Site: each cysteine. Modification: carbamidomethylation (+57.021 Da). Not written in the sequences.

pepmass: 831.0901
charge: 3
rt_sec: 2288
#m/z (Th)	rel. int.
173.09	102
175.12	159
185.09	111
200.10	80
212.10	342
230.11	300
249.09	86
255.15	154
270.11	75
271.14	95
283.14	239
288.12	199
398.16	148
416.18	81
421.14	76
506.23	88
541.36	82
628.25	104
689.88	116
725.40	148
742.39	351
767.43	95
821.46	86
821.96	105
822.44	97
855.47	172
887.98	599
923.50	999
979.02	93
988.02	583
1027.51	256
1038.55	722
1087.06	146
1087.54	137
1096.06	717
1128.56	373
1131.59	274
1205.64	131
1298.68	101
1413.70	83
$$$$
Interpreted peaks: y1+ +R = 175.12 | y4+ +RPL = 541.36 | y13++ = 689.88 | y14++ +A = 725.40 | y17++ +DPI = 887.98 | y18++ +A = 923.50 | y19++ +E = 988.02 | y20++ +T = 1038.55 | y21++ +D = 1096.06 | y22++ +A = 1131.59 | b3+ +GAT = 230.11 | b5+ +AD = 416.18 | y7-NH3+ = 821.46 | y16-NH3++ = 821.96 | y19-H2O++ = 979.02 | y21-H2O++ = 1087.06 | y21-NH3++ = 1087.54 | b3-H2O+ = 212.10 | b4-H2O+ = 283.14 | b5-H2O+ = 398.16 | b7-H2O+ = 628.25 | AT internal = 173.09 | AQ internal = 200.10 | TAD-H2O internal = 270.11 | AAQ internal = 271.14 | TAD internal = 288.12
Candidates: {"GATADTEADPIAAQAAQAAPERPLR": "90%"}
Elemental formula: C104H171N33O38 | Theoretical neutral mass: 2490.2463 Da | Precursor mass error: +0.9 ppm | Matched intensity: 76% | Species: Frankia alni | Measured neutral mass: 2490.248 Da | Order not shown by the fragments: G1-T3, D9-I11, A13-E21, R22-L24

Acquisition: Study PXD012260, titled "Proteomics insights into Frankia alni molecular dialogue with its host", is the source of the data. The biological material was derived from Frankia alni ACN14a. For digestion, trypsin was used. The data come from Q Exactive.